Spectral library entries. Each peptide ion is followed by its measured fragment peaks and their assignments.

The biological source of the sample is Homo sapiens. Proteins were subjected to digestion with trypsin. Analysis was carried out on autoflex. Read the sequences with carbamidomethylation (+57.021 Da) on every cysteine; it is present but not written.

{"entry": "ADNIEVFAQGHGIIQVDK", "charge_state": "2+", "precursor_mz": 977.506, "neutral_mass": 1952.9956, "peak_list": {"301.113": [36, "b3+"],"301.122": 54,"324.233": 43,"378.205": 42,"385.155": 33,"416.195": 34,"489.263": [100, "y4+"],"526.207": [53, "b5-NH3+"],"543.242": [95, "b5+"],"549.310": 35,"555.256": 48,"581.284": 45,"602.346": [44, "y5+"],"618.349": 52,"620.273": 42,"625.279": [37, "b6-NH3+"],"642.303": [53, "b6+"],"644.316": 34,"662.824": 47,"679.414": 52,"690.304": 34,"706.900": 43,"748.691": 34,"750.388": 37,"754.383": 36,"772.453": [34, "y7+"],"773.446": 80,"789.364": [97, "b7+"],"799.299": 34,"826.403": 44,"832.401": 35,"841.822": 38,"846.933": [37, "b16++"],"883.035": 33,"884.470": [38, "y16++"],"885.479": 45,"893.468": 35,"899.501": 48,"904.946": 59,"909.507": [46, "y8+"],"955.981": 42,"960.507": 47,"962.518": 50,"966.526": [48, "y9+"],"973.454": 42,"979.434": 37,"979.915": 42,"980.437": 55,"988.480": [33, "b9+"],"1007.514": 62,"1035.462": 55,"1045.491": [55, "b10+"],"1094.609": [52, "y10+"],"1165.629": [37, "y11+"],"1165.652": 40,"1166.643": 50,"1168.602": 33,"1175.337": 49,"1182.530": [41, "b11+"],"1277.579": 73,"1312.681": 49,"1312.711": [73, "y12+"],"1314.692": 60,"1382.714": 38}}
Conf.: almost certain, 99%

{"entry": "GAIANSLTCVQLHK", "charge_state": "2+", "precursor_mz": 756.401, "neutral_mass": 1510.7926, "peak_list": {"242.146": [9, "b3+"],"262.080": 5,"304.163": 10,"313.184": [5, "b4+"],"336.196": 6,"357.248": 8,"377.126": 8,"387.270": 4,"397.256": [6, "y3+"],"426.187": 5,"434.260": 8,"467.189": 5,"469.237": 5,"508.275": 4,"509.752": 5,"543.247": 6,"566.777": 4,"570.324": 7,"574.291": 6,"579.326": 7,"580.208": 5,"584.281": 4,"584.338": 5,"599.777": 5,"608.362": 7,"610.333": 6,"624.374": [5, "y5+"],"635.826": [5, "y11++"],"636.831": 10,"640.329": 7,"673.832": 12,"692.370": [5, "y12++"],"692.872": [7, "y12++ isotope"],"702.335": 7,"704.850": 7,"713.358": 5,"719.366": [6, "y13-NH3++"],"739.374": 4,"743.847": 8,"746.892": 5,"750.377": 21,"751.370": 7,"758.392": 7,"758.426": 7,"758.888": 100,"784.416": [6, "y6+"],"819.397": 6,"854.388": 6,"870.404": [7, "b9-H2O+"],"881.432": 7,"885.459": [21, "y7+"],"957.440": 4,"998.537": [6, "y8+"],"1001.564": 5,"1018.492": 10,"1067.564": [5, "y9-H2O+"],"1085.575": [23, "y9+"],"1087.564": 5,"1164.641": 5,"1185.674": 4,"1199.628": [9, "y10+"],"1201.633": 9,"1212.656": 4,"1270.656": [8, "y11+"]}}
Conf.: almost certain, 99%

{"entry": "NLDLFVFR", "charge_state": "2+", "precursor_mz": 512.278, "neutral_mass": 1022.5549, "peak_list": {"183.112": 14,"282.178": 23,"305.154": 14,"314.185": 14,"325.148": [12, "b3-H2O+"],"347.166": 10,"348.167": 12,"352.185": 12,"358.170": 18,"377.144": 9,"388.211": 8,"392.197": 12,"404.226": [11, "y3-NH3+"],"421.254": [31, "y3+"],"425.262": 11,"430.284": 10,"445.226": 13,"455.266": [12, "y7++"],"473.262": 24,"477.140": 8,"494.264": 17,"498.298": 13,"514.300": 10,"515.292": 10,"523.244": 11,"534.323": 12,"541.833": 16,"568.182": 8,"568.327": [29, "y4+"],"575.252": 9,"590.345": 17,"590.857": 21,"604.333": 14,"625.363": 15,"625.376": 32,"627.341": 11,"627.377": 8,"663.401": 9,"664.332": 9,"666.395": 8,"681.401": [82, "y5+"],"683.399": 13,"695.391": 8,"714.470": 8,"724.440": 15,"740.412": 16,"740.433": 17,"763.444": 10,"765.477": 9,"778.416": [9, "y6-H2O+"],"783.557": 9,"796.122": 13,"796.431": [100, "y6+"],"797.449": 23,"806.421": 8,"811.401": 26,"811.421": 17,"821.422": 13,"837.520": 8,"874.528": 8,"892.493": [9, "y7-NH3+"],"919.501": 30,"985.591": 11,"1082.684": 9}}
Conf.: almost certain, 99%

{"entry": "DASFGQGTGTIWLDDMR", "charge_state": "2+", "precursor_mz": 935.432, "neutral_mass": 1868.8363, "peak_list": {"225.164": 7,"256.091": [14, "b3-H2O+"],"317.215": 11,"320.206": 7,"345.156": 7,"376.162": 8,"393.182": 11,"403.152": 12,"421.189": [9, "y3+"],"431.158": 7,"460.177": [9, "b5-H2O+"],"493.189": 16,"495.220": 7,"521.294": 6,"522.303": 9,"536.212": [23, "y4+"],"537.205": 6,"560.263": 7,"600.771": 7,"606.250": [35, "b6+"],"632.806": [7, "y11++"],"633.394": 6,"635.325": 7,"649.291": [41, "y5+"],"651.290": 9,"663.273": [7, "b7+"],"716.836": [9, "y13-NH3++"],"717.838": 9,"728.301": 9,"743.864": 6,"744.359": 6,"746.314": [10, "b8-H2O+"],"746.882": 8,"751.357": 8,"789.865": [8, "y14-H2O++"],"798.875": [13, "y14++"],"821.342": [10, "b9+"],"835.375": [52, "y6+"],"836.408": 100,"842.399": [13, "y15++"],"851.407": 7,"856.455": 6,"861.359": 9,"876.432": 6,"877.367": 6,"899.964": 7,"901.432": 7,"904.379": [8, "b10-H2O+"],"926.924": 10,"927.898": 7,"931.251": 8,"937.481": 6,"949.459": 9,"950.475": 8,"1001.447": 6,"1017.458": [11, "b11-H2O+"],"1035.472": [15, "b11+"],"1063.516": 6,"1106.525": [50, "y9+"],"1109.563": 6,"1207.575": [27, "y10+"],"1264.596": [25, "y11+"],"1275.611": 9,"1449.677": [9, "b14+"]}}
Conf.: almost certain, 99%